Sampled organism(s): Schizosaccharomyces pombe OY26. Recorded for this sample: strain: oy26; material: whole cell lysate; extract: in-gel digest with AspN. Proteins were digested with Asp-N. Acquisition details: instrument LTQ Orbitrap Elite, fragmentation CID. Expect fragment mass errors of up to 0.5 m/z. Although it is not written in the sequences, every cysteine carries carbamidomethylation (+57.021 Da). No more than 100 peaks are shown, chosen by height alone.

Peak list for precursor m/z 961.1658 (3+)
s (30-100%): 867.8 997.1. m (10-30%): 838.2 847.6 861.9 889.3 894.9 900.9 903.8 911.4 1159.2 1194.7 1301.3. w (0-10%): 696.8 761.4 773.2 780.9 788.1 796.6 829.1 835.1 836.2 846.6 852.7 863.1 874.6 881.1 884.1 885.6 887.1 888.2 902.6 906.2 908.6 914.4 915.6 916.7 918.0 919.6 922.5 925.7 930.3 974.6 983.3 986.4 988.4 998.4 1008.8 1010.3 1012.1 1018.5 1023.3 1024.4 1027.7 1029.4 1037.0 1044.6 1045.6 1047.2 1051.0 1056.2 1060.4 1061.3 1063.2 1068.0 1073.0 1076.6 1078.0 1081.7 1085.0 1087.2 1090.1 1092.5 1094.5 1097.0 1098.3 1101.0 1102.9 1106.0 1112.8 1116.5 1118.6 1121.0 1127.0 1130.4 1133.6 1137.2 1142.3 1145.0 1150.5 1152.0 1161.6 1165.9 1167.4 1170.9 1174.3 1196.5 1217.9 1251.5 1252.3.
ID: DHLKPEVVM(ox)EVVEATKGNPNIANVVY
How sure: very strong
Molecular formula: C127H205N33O41S | Calculated monoisotopic mass: 2880.4691 Da | Error: +2.2 ppm | Bonds covered: 5 of 25 | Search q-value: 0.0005 | From protein: Uncharacterized hydrolase C25B8.12c (SPAC25B8.12c, Q9UTA6) | Location: 97-122 | Species: Schizosaccharomyces pombe | Residues the ladder does not order: D1-T15, G17-N18, P19-I21, A22-V24, V25-Y26
Peak labels: 889.3 -> y8, 847.6 -> b15(2+), 911.4 -> b16(2+) +K, 997.1 -> b18(2+) +GN, 1159.2 -> b21(2+) +PNI, 1301.3 -> b24(2+) +ANV, 867.8 -> b24(3+)